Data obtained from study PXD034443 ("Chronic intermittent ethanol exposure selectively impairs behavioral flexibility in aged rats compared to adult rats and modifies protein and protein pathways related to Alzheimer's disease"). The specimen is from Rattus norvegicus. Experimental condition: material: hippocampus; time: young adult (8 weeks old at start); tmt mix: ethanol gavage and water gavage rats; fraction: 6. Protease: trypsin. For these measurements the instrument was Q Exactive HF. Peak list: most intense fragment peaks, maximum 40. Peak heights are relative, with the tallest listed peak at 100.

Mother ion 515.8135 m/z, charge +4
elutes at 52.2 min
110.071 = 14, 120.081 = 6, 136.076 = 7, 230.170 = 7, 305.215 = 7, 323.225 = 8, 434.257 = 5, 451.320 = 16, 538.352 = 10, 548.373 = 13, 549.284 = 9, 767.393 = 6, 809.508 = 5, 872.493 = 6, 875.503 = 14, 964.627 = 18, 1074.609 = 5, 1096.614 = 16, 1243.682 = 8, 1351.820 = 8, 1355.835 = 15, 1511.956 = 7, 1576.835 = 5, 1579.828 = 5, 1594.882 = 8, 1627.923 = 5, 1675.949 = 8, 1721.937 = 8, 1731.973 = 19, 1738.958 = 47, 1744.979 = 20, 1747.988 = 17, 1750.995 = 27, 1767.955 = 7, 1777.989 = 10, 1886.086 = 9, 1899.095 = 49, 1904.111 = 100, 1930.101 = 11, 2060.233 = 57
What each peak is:
imm(F) 120.081
cleaved tag 305.215
b1 434.257
y1 451.320
y2 548.373
b2 549.284
y5 964.627
b4 1096.614
b5 1243.682
y7 1511.956
precursor 2060.233
Best match: (+304.21)-EN(+0.98)K(+304.21)DFIRPK(+304.21), 99%
Modified residues: a TMTpro tag on the N-terminus, deamidation on N2, a TMTpro tag on K3 and a TMTpro tag on K9
Formula: C75[13C]21H157N17[15N]6O25
Calculated mass: 2059.2248 Da
Error: +0.1 ppm
Share of listed intensity explained: 26%
Cleavages seen: 6 of 8
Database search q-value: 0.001